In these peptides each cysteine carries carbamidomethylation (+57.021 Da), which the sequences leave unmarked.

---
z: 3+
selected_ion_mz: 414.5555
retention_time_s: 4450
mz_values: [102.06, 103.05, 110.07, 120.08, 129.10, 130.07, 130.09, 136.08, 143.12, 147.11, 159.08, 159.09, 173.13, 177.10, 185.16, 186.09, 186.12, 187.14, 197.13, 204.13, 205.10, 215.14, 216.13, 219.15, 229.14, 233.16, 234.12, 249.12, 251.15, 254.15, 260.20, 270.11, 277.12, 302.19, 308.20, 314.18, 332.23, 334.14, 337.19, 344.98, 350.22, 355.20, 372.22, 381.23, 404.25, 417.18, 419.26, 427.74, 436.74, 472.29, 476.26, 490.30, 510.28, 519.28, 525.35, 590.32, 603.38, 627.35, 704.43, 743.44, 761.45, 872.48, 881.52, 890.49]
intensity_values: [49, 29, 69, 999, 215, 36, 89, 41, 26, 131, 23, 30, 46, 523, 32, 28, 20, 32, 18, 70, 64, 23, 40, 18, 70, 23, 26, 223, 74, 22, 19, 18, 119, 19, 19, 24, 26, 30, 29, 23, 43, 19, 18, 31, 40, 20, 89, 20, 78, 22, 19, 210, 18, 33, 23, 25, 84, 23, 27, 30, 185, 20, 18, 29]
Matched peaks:
mz,ion
147.11,y1 +K
204.13,y2 +G
332.23,y3 +K
419.26,y4 +S
490.30,y5 +A
603.38,y6 +I
302.19,y6 2+
704.43,y7 +T
761.45,y8 +G
381.23,y8 2+
890.49,y9 +E
519.28,y10 2+ +F
205.10,b2 +GF
129.10,y1-H2O
130.09,y1-NH3
186.12,y2-H2O
472.29,y5-H2O
743.44,y8-H2O
372.22,y8-H2O 2+
872.48,y9-H2O
436.74,y9-H2O 2+
510.28,y10-H2O 2+
177.10,a2
159.08,int GT
187.14,int TI-CO
197.13,int TI-H2O
215.14,int TI
216.13,int SK
249.12,int FE-CO
277.12,int FE
334.14,int FEG
102.06,imm(E)
120.08,imm(F)
Best candidate: GFFEGTIASKGK
Assignment confidence: near certain, 99%
Modified residues: none
Calculated mass: 1240.6452 Da
Precursor error: -0.4 ppm
Share of listed intensity explained: 79%
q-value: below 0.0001
From protein: Coatomer subunit alpha (COPA, P53621)
Location: 816-827
Organism: Homo sapiens

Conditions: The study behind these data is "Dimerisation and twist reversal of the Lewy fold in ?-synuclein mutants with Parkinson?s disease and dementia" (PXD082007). The material is from Homo sapiens. Conditions of this sample: material: brain; extract: sarkosyl-insoluble fraction; clinical group: Parkinson's disease; method: label-free LC-MS/MS, Q Exactive Plus. Enzymatic digestion was performed using trypsin. The data were collected using HCD fragmentation.